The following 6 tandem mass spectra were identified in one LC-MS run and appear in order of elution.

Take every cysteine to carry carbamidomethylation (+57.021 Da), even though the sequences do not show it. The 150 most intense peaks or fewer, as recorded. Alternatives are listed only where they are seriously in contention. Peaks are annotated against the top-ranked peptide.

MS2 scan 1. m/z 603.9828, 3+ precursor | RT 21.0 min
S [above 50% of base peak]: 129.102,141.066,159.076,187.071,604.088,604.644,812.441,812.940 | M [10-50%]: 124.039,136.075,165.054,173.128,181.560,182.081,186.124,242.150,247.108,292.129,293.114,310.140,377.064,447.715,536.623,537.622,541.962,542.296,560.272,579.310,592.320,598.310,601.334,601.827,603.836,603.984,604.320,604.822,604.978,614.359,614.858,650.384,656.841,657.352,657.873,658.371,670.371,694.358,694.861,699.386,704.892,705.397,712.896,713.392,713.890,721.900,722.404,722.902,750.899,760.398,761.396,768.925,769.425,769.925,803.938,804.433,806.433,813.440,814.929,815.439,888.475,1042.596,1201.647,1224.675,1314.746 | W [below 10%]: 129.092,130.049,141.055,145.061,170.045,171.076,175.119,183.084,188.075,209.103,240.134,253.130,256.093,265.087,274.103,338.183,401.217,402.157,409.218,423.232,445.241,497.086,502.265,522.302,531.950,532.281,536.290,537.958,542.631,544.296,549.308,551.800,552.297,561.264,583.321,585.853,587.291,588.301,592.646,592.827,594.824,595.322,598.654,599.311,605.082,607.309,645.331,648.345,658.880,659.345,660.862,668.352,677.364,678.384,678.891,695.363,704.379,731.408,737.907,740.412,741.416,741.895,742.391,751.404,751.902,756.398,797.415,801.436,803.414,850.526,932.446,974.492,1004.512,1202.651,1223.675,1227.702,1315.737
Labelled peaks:
- 136.075: Imm-Y
- 159.076: a2
- 182.081: y1
- 183.084: y1 M+1
- 187.071: b2
- 188.075: b2 M+1
- 256.093: b3-H2O
- 274.103: b3
- 292.129: y2-H2O
- 293.114: y2-NH3
- 310.140: y2
- 402.157: b5
- 541.962: y15+++
- 598.310: p-NH3+++
- 603.984: p+++
- 650.384: y5
- 694.358: b14++
- 694.861: b14++ M+1
- 695.363: b14++ M+2
- 704.892: y12++
- 705.397: y12++ M+1
- 731.408: y13-H2O++
- 740.412: y13++
- 741.895: b15-H2O++
- 742.391: b15-NH3++
- 750.899: b15++
- 751.404: b15++ M+1
- 751.902: b15++ M+2
- 760.398: y14-NH3++
- 768.925: y14++
- 769.425: y14++ M+1
- 769.925: y14++ M+2
- 803.938: y15-NH3++
- 804.433: y15-NH3++ M+1
- 806.433: b16-NH3++
- 812.441: y15++
- 812.940: y15++ M+1
- 813.440: y15++ M+2
- 814.929: b16++
- 1223.675: y10
- 1224.675: y10 M+1
Top hit: GESGAGKTENTKKVIQY
Confidence in the match: 0.99
Runners-up: none in contention
Intensity explained: 39% | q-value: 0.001

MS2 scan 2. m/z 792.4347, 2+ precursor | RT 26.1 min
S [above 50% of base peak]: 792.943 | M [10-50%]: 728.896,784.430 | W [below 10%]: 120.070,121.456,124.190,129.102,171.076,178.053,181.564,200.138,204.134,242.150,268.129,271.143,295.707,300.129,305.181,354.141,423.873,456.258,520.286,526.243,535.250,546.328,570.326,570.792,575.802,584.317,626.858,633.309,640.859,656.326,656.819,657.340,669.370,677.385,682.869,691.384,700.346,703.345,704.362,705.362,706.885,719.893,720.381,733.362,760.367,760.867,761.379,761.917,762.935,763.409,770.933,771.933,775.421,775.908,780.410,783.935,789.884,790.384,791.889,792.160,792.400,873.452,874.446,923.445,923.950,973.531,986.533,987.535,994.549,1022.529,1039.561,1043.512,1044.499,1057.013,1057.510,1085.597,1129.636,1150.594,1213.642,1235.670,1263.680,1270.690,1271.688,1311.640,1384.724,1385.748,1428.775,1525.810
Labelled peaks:
- 200.138: b2
- 703.345: y7
- 705.362: b15++
- 873.452: y9
- 986.533: y10
- 987.535: y10 M+1
- 1085.597: y11
- 1213.642: y12
- 1270.690: y13
- 1271.688: y13 M+1
- 1384.724: y14
Top hit: AKNGQVIGIGAGQQSR
Confidence in the match: 0.90
Runners-up: none in contention
Intensity explained: 6% | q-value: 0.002

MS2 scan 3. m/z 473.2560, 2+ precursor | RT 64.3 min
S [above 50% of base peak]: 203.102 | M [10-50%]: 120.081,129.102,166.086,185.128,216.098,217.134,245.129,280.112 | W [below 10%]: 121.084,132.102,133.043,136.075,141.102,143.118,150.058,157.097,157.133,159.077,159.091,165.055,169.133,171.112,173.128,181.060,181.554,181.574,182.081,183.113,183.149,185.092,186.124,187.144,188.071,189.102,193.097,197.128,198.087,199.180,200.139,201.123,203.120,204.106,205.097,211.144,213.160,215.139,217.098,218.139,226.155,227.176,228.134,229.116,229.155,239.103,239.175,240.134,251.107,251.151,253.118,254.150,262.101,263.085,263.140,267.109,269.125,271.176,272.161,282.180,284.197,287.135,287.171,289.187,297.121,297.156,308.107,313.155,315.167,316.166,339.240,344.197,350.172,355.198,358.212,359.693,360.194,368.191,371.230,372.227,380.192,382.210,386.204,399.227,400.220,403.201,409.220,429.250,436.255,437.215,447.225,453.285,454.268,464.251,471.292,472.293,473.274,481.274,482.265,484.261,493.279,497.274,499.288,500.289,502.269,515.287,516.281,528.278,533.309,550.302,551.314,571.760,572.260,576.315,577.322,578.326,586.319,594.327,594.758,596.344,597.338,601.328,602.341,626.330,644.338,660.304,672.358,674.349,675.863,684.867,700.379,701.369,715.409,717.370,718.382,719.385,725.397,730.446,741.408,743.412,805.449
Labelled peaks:
- 120.081: Imm-F
- 121.084: Imm-F M+1
- 157.133: a2
- 185.092: y2-H2O
- 185.128: b2
- 203.102: y2
- 204.106: y2 M+1
- 254.150: b3-H2O
- 269.125: int ASQ-H2O
- 272.161: b3
- 287.135: int ASQ
- 297.156: int SQV-H2O
- 315.167: int SQV
- 344.197: int VPF
- 350.172: y3
- 372.227: a4
- 382.210: b4-H2O
- 386.204: int ASQV
- 400.220: b4
- 447.225: y4
- 464.251: p-H2O++
- 471.292: a5
- 472.293: a5 M+1
- 481.274: b5-H2O
- 482.265: b5-NH3
- 499.288: b5
- 500.289: b5 M+1
- 528.278: y5-H2O
- 578.326: b6-H2O
- 596.344: b6
- 674.349: y6
- 725.397: b7-H2O
- 743.412: b7
Top hit: LASQVPFPS
Confidence in the match: 0.99
Runners-up: none in contention
Intensity explained: 39% | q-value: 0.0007

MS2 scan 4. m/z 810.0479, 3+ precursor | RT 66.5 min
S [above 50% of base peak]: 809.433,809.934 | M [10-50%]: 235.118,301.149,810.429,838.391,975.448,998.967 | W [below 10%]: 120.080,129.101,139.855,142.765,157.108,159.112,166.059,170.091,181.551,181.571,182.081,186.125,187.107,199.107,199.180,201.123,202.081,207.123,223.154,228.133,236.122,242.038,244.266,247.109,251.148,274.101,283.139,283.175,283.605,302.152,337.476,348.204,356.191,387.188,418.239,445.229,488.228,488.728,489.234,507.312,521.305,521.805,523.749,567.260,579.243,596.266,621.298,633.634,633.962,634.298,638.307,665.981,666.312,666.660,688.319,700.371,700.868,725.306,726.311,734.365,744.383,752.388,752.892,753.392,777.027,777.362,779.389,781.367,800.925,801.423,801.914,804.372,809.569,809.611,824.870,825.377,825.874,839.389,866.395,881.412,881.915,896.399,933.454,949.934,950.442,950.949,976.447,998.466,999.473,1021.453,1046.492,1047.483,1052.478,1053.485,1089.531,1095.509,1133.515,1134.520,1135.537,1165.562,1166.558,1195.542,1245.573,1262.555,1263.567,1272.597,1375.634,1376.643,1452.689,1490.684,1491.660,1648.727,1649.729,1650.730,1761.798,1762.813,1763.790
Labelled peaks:
- 159.112: a2
- 182.081: y1
- 187.107: b2
- 201.123: int LS
- 202.081: int SN
- 207.123: int PH-CO
- 223.154: int HL-CO
- 235.118: int PH
- 236.122: int PH M+1
- 251.148: int HL
- 274.101: int SAD
- 283.139: b3-H2O
- 301.149: b3
- 302.152: b3 M+1
- 348.204: int PHL
- 387.188: int LSAD
- 488.228: y7++
- 488.728: y7++ M+1
- 489.234: y7++ M+2
- 523.749: y8++
- 567.260: y9++
- 579.243: y4-NH3
- 596.266: y4
- 621.298: int PHLSAD
- 688.319: y11++
- 725.306: y5
- 726.311: y5 M+1
- 779.389: b7
- 781.367: y13++
- 824.870: y14++
- 825.377: y14++ M+1
- 825.874: y14++ M+2
- 838.391: y6
- 839.389: y6 M+1
- 881.412: y15++
- 881.915: y15++ M+1
- 949.934: y16++
- 950.442: y16++ M+1
- 950.949: y16++ M+2
- 975.448: y7
- 976.447: y7 M+1
- 998.466: y17++
- 998.967: y17++ M+1
- 999.473: y17++ M+2
- 1046.492: y8
- 1052.478: b10
- 1053.485: b10 M+1
- 1133.515: y9
- 1134.520: y9 M+1
- 1165.562: b11
- 1166.558: b11 M+1
- 1262.555: y10
- 1263.567: y10 M+1
- 1375.634: y11
- 1376.643: y11 M+1
- 1452.689: b14
- 1490.684: y12
- 1648.727: y14
- 1649.729: y14 M+1
- 1650.730: y14 M+2
- 1761.798: y15
- 1762.813: y15 M+1
Top hit: VSNMPHLSADIESAHIEREEY isolated at M+1
Confidence in the match: 0.99
Runners-up: none in contention
Intensity explained: 42% | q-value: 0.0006

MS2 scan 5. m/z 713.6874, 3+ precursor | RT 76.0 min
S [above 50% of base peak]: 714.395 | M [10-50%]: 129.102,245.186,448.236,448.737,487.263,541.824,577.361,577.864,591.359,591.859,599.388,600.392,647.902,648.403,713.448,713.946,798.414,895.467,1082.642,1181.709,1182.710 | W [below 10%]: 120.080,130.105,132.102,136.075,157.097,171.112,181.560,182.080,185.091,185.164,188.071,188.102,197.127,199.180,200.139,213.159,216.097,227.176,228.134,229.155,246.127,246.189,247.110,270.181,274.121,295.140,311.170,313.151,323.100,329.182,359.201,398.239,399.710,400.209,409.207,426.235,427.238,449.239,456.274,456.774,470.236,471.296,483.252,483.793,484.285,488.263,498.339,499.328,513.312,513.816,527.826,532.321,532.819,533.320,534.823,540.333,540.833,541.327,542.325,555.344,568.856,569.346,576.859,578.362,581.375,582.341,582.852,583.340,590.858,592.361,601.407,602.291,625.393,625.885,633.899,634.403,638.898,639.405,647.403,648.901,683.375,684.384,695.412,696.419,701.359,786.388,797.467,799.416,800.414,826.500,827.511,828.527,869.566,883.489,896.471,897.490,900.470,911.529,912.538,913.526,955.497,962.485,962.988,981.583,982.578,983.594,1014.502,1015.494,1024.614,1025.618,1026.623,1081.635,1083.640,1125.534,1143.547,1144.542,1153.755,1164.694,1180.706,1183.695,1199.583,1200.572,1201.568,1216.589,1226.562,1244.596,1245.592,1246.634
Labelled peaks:
- 188.102: a2
- 216.097: b2
- 295.140: int QPS-H2O
- 311.170: b3-H2O
- 313.151: int QPS
- 329.182: b3
- 359.201: y3
- 399.710: y7++
- 400.209: y7++ M+1
- 409.207: int PPVD
- 448.236: y8++
- 448.737: y8++ M+1
- 449.239: y8++ M+2
- 456.274: int RWI
- 470.236: y4-NH3
- 487.263: y4
- 488.263: y4 M+1
- 602.291: y5
- 701.359: y6
- 786.388: b6
- 798.414: y7
- 799.416: y7 M+1
- 800.414: y7 M+2
- 895.467: y8
- 896.471: y8 M+1
- 962.485: y16++
- 962.988: y16++ M+1
- 1014.502: b8
- 1143.547: b9
- 1144.542: b9 M+1
- 1244.596: b10
- 1245.592: b10 M+1
Top hit: NTLDRWIDETPPVDQPSR
Confidence in the match: 0.99
Runners-up: none in contention
Intensity explained: 21% | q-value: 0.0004

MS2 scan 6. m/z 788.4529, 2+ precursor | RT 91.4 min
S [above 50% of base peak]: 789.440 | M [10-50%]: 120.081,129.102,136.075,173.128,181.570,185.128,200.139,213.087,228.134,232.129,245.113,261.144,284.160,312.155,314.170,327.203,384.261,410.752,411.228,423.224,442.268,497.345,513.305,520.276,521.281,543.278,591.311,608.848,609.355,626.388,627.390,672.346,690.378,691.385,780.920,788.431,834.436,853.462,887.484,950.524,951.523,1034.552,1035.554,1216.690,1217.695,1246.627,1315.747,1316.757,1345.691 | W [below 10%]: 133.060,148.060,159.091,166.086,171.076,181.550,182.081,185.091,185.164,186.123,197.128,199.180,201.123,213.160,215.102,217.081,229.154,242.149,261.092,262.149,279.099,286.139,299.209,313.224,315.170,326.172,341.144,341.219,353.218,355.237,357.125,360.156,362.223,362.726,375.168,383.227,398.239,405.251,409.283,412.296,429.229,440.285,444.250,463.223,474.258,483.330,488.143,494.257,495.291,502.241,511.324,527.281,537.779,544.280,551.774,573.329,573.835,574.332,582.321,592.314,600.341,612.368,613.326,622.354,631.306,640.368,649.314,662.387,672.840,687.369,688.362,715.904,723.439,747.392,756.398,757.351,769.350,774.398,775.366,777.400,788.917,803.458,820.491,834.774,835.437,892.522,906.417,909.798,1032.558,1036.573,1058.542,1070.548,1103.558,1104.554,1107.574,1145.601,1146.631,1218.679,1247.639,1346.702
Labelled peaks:
- 148.060: y1
- 185.128: b2
- 261.144: y2
- 262.149: y2 M+1
- 286.139: int DAV
- 313.224: b3
- 314.170: int AIE
- 315.170: int AIE M+1
- 326.172: int PLD
- 353.218: b7-H2O++
- 362.223: b7++
- 362.726: b7++ M+1
- 384.261: b4
- 405.251: int PPPL
- 410.752: b8++
- 423.224: int PPLD
- 442.268: int KAIE
- 494.257: int PPLDA
- 497.345: b5
- 520.276: int PPPLD
- 521.281: int PPPLD M+1
- 573.329: b11++
- 573.835: b11++ M+1
- 574.332: b11++ M+2
- 591.311: int PPPLDA
- 592.314: int PPPLDA M+1
- 600.341: b12-NH3++
- 608.848: b12++
- 609.355: b6-NH3
- 626.388: b6
- 627.390: b6 M+1
- 723.439: b7
- 803.458: b8-NH3
- 820.491: b8
- 853.462: y8
- 950.524: y9
- 951.523: y9 M+1
- 1216.690: b12
- 1217.695: b12 M+1
- 1315.747: b13
- 1316.757: b13 M+1
Top hit: LAKAIEPPPLDAVIE
Confidence in the match: 0.99
Runners-up: none in contention
Intensity explained: 32% | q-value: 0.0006

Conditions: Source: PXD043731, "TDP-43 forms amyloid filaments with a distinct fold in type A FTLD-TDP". Source organism: Homo sapiens. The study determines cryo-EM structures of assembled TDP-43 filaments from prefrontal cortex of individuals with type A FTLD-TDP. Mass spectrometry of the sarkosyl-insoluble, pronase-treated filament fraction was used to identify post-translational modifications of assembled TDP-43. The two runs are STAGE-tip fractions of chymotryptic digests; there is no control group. Sarkosyl-insoluble, pronase-treated TDP-43 filaments dissolved in HFIP, reduced, alkylated, chymotrypsin-digested, STAGE-tip fractionated; nanoLC C18 (HSS T3) on Orbitrap Eclipse, DDA HCD MS2. Digestion of the proteins employed chymotrypsin. Instrument and fragmentation method: Orbitrap Eclipse, HCD.